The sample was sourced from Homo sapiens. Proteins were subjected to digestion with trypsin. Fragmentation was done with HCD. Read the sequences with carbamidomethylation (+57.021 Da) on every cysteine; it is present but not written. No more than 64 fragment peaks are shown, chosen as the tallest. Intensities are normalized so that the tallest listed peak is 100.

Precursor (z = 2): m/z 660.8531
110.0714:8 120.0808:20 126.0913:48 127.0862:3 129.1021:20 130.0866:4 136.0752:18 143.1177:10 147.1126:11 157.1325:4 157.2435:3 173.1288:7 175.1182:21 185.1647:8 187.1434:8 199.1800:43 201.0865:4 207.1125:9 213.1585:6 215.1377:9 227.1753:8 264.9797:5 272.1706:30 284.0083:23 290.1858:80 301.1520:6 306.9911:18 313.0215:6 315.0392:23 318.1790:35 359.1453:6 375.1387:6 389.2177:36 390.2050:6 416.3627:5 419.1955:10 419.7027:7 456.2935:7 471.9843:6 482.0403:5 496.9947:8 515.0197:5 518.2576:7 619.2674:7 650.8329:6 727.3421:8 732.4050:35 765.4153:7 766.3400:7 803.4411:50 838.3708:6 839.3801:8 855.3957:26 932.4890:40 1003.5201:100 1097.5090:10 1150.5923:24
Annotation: {"175.1182": "y1", "272.1706": "y2", "456.2935": "y4", "732.4050": "y6", "803.4411": "y7", "932.4890": "y8", "1003.5201": "y9", "1150.5923": "y10", "318.1790": "b2", "389.2177": "b3", "518.2576": "b4", "301.1520": "b2-NH3", "143.1177": "a1", "290.1858": "a2", "201.0865": "int(AE)", "419.1955": "int(FAEA)", "120.0808": "immonium F"}
Sequences that fit:
#1 [+42.0106]-KFAEAFEAIPR [0.95]
Mods: acetylation on the N-terminus | Chemical formula: C62H93N15O17 | Explained intensity: 54% | Protein: T-complex protein 1 subunit theta (CCT8, P50990) | Protein's organism: Homo sapiens | Observed mass: 1319.692 Da | Residues whose order the peaks leave open: F6-E7, A8-I9